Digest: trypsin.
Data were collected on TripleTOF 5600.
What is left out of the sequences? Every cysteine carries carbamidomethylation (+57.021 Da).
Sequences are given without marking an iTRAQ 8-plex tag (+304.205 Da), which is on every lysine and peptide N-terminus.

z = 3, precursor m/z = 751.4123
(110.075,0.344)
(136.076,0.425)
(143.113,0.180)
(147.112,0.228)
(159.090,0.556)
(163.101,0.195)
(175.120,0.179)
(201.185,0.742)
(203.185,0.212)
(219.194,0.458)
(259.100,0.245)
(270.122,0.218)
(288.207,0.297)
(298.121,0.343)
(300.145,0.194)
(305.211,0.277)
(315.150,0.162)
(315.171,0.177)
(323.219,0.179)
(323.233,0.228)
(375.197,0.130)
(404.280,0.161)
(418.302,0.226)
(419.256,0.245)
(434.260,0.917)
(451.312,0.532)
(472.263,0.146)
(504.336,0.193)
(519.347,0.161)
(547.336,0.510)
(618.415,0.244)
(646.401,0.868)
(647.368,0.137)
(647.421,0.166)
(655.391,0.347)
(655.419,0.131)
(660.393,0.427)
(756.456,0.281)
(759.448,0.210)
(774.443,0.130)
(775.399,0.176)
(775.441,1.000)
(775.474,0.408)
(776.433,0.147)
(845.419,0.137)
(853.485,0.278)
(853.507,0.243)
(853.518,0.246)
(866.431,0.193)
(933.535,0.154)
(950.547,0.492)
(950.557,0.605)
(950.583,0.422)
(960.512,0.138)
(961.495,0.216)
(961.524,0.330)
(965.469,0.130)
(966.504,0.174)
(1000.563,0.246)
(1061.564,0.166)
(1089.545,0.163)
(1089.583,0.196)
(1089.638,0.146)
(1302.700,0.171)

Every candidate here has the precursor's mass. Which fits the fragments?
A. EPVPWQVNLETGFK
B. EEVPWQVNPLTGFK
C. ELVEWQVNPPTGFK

(C)
The matched b and y ions number 4 for A, 4 for B and 12 for C.

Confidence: 0.99
Interpreted peaks: 775.441 is b4 | 434.260 is b1 | 646.401 is b3 | 950.557 is y6 | 159.090 is immonium W | 451.312 is y1 | 547.336 is b2 | 961.524 is b5 | 756.456 is y4 | 305.211 is intact tag | 618.415 is a3 | 853.507 is y5 | 1089.583 is b6 | 1302.700 is b8 | 519.347 is a2 | 933.535 is y6-NH3 | 655.419 is y3